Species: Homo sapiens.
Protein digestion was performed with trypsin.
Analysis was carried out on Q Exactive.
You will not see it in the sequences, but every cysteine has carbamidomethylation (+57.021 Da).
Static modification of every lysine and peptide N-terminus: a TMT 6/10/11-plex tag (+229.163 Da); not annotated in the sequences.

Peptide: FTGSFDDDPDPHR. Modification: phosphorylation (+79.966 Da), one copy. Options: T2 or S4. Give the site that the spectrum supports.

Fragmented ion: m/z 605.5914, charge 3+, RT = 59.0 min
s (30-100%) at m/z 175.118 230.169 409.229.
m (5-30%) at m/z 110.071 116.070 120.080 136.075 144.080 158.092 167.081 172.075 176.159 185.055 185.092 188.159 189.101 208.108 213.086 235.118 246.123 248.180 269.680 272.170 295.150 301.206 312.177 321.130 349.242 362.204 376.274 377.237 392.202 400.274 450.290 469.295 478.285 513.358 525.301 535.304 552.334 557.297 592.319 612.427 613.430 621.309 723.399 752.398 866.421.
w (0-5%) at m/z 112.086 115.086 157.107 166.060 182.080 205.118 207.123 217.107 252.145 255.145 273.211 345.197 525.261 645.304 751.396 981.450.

What is seen for b2 at 478.285 and b3 at 535.304 fits S4 and does not fit T2. FTGS[Phospho]FDDDPDPHR, modified at S4.

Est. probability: 99%
Assignments: y1 = 175.118; y2 = 312.177; y3 = 409.229; y3 2+ = 205.118; y5 = 621.309; b1 = 377.237; b2 = 478.285; b3 = 535.304; y1-H2O = 157.107; y1-NH3 = 158.092; y2-NH3 = 295.150; y3-NH3 = 392.202; b5-H3PO4 = 751.396; b6-H3PO4 = 866.421; b7-H3PO4 = 981.450; a1 = 349.242; a2 = 450.290; int DP-CO = 185.092; int PH-CO = 207.123; int DP = 213.086; int PH = 235.118; Imm-H = 110.071; Imm-R-NH3 = 112.086; Imm-F = 120.080; intact tag = 230.169